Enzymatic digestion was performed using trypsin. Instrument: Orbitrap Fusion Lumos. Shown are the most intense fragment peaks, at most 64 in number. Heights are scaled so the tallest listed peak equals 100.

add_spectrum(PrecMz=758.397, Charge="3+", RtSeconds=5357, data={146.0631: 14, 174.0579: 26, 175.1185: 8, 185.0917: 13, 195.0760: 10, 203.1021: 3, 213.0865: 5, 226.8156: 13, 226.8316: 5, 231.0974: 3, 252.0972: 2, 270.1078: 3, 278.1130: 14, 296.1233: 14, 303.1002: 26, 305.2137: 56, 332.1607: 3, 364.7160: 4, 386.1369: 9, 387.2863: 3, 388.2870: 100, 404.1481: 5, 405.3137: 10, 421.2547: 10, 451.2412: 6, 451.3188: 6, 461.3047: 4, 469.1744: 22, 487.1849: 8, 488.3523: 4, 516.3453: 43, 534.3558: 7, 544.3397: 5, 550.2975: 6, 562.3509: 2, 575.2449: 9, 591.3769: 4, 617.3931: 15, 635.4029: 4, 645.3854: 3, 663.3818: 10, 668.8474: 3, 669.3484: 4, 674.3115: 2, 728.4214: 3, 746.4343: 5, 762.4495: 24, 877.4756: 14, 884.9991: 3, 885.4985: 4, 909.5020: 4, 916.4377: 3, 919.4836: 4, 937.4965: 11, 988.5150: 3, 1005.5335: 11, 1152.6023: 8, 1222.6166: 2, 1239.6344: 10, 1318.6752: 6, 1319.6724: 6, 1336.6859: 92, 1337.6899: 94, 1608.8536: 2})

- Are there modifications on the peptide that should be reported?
  Yes. The peptide carries the following: acetylation on the N-terminus and a TMTpro tag on K5.

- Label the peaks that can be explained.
  175.1185 (y1+ +R); 421.2547 (y3+ +FV); 550.2975 (y4+ +E); 663.3818 (y5+ +L); 762.4495 (y6+ +V); 877.4756 (y7+ +D); 1005.5335 (y8+ +Q); 1152.6023 (y9+ +F); 1239.6344 (y10+ +S); 1336.6859 (y11+ +P); 668.8474 (y11++); 884.9991 (y12++ +K[+304.2071]); 174.0579 (b1+ +[+42.0106]-M); 303.1002 (b2+ +E); 404.1481 (b3+ +T); 937.4965 (b5+ +TK[+304.2071]); 988.5150 (y8-NH3+); 1222.6166 (y10-NH3+); 1318.6752 (y11-H2O+); 386.1369 (b3-H2O+); 487.1849 (b4-H2O+); 919.4836 (b5-H2O+); 146.0631 (a1+); 909.5020 (a5+); 332.1607 (internal PSF); 575.2449 (internal PSFQD); 617.3931 (internal K[+304.2071]PS); 635.4029 (internal TTK[+304.2071]); 674.3115 (internal PSFQDV); 305.2137 (intact tag); 669.3484 (y11++ M+1); 885.4985 (y12++ M+1); 1319.6724 (y11-H2O+ M+1); 1337.6899 (y11+ M+1)

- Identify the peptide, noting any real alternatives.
  [+42.0106]-METTK[+304.2071]PSFQDVLEFVR (0.99)

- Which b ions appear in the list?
  b1, b2, b3 and b5.

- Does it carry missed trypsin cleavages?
  It has none.

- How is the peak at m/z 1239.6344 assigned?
  The ion y10+ accounts for m/z 1239.6344: the last 10 residues (SFQDVLEFVR), charge 1+.